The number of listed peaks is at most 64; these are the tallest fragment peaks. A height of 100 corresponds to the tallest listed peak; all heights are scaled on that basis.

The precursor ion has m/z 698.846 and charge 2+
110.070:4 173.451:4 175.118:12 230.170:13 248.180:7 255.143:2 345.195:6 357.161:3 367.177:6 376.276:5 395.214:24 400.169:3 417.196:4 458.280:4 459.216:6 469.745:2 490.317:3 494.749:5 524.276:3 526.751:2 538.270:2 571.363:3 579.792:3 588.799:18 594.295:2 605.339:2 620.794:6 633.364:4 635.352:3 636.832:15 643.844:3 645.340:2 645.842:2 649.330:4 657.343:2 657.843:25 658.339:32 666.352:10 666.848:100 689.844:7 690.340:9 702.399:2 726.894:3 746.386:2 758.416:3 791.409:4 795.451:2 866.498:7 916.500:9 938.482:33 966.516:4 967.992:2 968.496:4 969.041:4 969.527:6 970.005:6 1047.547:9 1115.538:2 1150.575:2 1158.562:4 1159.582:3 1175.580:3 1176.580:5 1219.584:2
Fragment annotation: 666.85 = p-CH4SO++, 938.48 = b(6), 395.21 = y(3)-CH4SO, 230.17 = whole tag, 175.12 = y(1), 690.34 = p-NH3++, 689.84 = p-H2O++, 345.20 = b(1), 459.22 = y(3), 494.75 = y(8)-CH4SO++, 110.07 = H immonium, 458.28 = b(2), 571.36 = b(3), 538.27 = b(7)++, 526.75 = y(8)++, 702.40 = b(4)
Rank 1: (tmt)-DIIMVDHM(ox)R + a sodium ion in place of a proton (+21.982 Da) (site open)
ID confidence: 90%
Measured neutral mass: 1395.677 Da

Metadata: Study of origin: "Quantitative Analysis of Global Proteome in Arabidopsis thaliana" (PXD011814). Species sampled: Arabidopsis thaliana. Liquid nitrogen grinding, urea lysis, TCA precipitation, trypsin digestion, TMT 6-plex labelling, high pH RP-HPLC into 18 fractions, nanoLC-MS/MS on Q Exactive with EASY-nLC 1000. Experimental condition: material: seedling. Enzymatic digestion was performed using trypsin. Instrument: Q Exactive (fragmentation by HCD).